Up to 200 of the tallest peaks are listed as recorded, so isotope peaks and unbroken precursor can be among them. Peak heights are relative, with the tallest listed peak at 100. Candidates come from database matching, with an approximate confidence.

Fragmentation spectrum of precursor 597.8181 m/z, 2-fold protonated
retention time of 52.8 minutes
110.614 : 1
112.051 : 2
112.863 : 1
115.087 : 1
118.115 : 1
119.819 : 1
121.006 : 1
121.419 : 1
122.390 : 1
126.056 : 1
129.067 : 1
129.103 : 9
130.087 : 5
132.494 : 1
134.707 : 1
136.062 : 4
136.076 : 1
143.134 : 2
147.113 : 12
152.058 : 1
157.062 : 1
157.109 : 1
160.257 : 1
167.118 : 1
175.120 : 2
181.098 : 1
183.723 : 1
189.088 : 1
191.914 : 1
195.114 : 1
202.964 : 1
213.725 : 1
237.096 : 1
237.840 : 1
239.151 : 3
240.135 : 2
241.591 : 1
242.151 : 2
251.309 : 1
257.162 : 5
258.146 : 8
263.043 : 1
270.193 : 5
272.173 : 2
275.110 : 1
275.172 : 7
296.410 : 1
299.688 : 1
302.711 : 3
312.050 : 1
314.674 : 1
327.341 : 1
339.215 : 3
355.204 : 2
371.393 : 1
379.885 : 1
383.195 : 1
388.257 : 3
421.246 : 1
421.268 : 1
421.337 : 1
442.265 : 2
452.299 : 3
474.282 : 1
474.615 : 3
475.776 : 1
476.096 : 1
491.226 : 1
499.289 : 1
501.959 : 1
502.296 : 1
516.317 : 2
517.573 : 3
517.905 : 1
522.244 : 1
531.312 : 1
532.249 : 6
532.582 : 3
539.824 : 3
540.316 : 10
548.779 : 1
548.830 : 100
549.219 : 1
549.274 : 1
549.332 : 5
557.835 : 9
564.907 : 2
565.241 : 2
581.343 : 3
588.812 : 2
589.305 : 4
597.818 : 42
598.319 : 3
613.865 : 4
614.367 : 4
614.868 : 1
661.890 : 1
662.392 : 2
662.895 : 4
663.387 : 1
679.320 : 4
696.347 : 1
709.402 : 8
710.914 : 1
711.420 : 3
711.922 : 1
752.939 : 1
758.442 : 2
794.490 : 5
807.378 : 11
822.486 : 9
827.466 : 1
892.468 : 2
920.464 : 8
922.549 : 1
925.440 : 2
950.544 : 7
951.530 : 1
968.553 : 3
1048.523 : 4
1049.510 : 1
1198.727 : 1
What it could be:
#1 RLS(+79.97)LEQIQK - confident
Chemical formula: C48H88N15O18P | Precursor mass error: +3.9 ppm | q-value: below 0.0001 | Protein match: Serine/threonine-protein kinase BRSK1 (BRSK1, Q8TDC3) | Taxon: Homo sapiens | Measured neutral mass: 1193.622 Da
Explained peaks: 129.10 y1-18, 130.09 y1-17, 147.11 y1, 242.15 internal QI, 257.16 y2-18, 258.15 y2-17, 270.19 b2, 275.17 y2, 314.67 y5-17^2, 339.22 b3-98, 355.20 b6-98^2, 388.26 y3, 452.30 b4-98, 475.78 b8-98^2, 499.29 y4-17, 516.32 y4, 548.83 precursor-98^2, 549.33 precursor-98^2 iso1, 581.34 b5-98, 588.81 precursor-18^2, 589.31 precursor-17^2, 597.82 precursor^2, 598.32 precursor^2 iso1, 679.32 b5, 709.40 b6-98, 758.44 y6, 807.38 b6, 822.49 b7-98, 827.47 y7-98, 892.47 a7, 920.46 b7, 925.44 y7, 950.54 b8-98, 1048.52 b8

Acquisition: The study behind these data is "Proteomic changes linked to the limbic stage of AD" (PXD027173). The specimen is from Homo sapiens. Recorded for this sample: material: brain tissue, perirhinal cortex; clinical group: Alzheimer's disease (Braak stage III-IV); extract: Fe(III)-IMAC phosphopeptide enrichment. The digesting enzyme was trypsin. Data were collected with HCD fragmentation on Q Exactive HF.